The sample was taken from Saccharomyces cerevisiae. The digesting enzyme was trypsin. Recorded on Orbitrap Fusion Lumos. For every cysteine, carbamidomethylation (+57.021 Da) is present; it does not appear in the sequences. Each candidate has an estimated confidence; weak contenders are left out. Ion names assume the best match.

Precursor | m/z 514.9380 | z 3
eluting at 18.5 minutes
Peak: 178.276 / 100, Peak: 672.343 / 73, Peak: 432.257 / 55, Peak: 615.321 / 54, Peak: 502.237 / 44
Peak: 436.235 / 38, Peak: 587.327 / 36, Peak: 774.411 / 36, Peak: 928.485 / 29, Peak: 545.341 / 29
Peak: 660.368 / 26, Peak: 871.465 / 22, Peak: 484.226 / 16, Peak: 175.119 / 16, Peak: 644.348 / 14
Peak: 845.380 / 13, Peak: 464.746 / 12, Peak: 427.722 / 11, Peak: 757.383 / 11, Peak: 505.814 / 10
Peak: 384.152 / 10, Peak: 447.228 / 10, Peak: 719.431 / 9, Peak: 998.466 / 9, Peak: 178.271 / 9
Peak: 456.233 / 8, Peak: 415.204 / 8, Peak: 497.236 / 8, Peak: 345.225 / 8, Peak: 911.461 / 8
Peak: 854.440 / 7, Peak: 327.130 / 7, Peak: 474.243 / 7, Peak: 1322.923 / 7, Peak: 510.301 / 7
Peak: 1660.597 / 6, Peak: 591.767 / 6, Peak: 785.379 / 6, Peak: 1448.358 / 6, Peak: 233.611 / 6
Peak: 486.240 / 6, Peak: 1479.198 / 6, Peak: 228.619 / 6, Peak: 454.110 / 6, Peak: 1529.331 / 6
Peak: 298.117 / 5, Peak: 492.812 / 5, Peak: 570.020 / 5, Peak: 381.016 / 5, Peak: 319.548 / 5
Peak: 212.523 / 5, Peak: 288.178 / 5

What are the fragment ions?
y1	175.119
int(PND)	327.130
y2	345.225
int(GPND)	384.152
b4	415.204
y7-NH3++	427.722
y3	432.257
y7++	436.235
y8-NH3++	456.233
y8++	464.746
a5	474.243
b5-H2O	484.226
b5	502.237
y4	545.341
a6	587.327
b6	615.321
a7	644.348
y5	660.368
b7	672.343
y6-NH3	757.383
y6	774.411
y7-NH3	854.440
y7	871.465
y8-NH3	911.461
y8	928.485
b10	998.466

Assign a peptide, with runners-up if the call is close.
RGNSSIGPNDLSK[+42.0106]R, probable, 90%

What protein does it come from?
Cell division control protein 45 (CDC45, Q08032), residues 210 to 223.

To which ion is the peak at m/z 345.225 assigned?
m/z 345.225 is identified as y2, representing the last 2 residues (KR), charge 1+.